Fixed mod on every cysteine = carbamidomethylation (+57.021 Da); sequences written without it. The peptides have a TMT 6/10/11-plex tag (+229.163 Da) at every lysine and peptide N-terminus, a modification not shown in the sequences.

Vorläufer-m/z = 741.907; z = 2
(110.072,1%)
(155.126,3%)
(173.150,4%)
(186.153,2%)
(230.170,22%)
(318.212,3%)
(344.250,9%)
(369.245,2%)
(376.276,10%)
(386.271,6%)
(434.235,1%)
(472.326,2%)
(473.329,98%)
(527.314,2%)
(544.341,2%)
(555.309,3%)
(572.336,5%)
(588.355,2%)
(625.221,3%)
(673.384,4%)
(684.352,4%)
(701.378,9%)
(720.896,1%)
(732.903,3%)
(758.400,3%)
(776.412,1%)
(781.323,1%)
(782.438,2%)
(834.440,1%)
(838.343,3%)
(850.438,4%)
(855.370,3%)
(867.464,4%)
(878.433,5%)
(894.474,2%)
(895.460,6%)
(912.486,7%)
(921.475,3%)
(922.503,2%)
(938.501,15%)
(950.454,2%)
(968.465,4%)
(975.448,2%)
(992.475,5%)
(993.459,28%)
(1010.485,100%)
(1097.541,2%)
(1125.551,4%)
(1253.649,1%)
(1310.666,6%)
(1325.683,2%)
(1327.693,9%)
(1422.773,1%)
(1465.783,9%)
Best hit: RGEEGHDPK
Estimated confidence: secure
Runners-up: nothing close
Molecular formula: C57[13C]8H105N17[15N]2O20
Monoisotopic mass: 1481.7992 Da
Explained intensity: 74%
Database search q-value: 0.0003
Source protein: Heterogeneous nuclear ribonucleoprotein A3 (HNRNPA3, P51991)
Residues: 21-29
Taxon: Homo sapiens
Residues the ladder does not order: G2-E3
Identified fragments: {"y1+": 376.276, "y2+": 473.329, "y3+": 588.355, "y5+": 782.438, "y8+": 1097.541, "b1+": 386.271, "b3+": 572.336, "b4+": 701.378, "b5+": 758.400, "b6+": 895.460, "b7+": 1010.485, "b3-NH3+": 555.309, "b4-NH3+": 684.352, "b6-NH3+": 878.433, "b7-H2O+": 992.475, "b7-NH3+": 993.459, "a3+": 544.341, "a4+": 673.384, "a6+": 867.464, "prec-H2O++": 732.903, "imm(H)": 110.072, "intact tag": 230.170}

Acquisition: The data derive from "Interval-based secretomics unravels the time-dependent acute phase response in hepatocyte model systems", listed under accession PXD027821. Source organism: Homo sapiens. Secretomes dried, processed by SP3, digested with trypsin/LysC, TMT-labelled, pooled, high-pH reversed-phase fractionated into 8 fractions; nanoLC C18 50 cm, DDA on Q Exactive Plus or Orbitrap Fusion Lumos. Enzymatic digestion was performed using trypsin.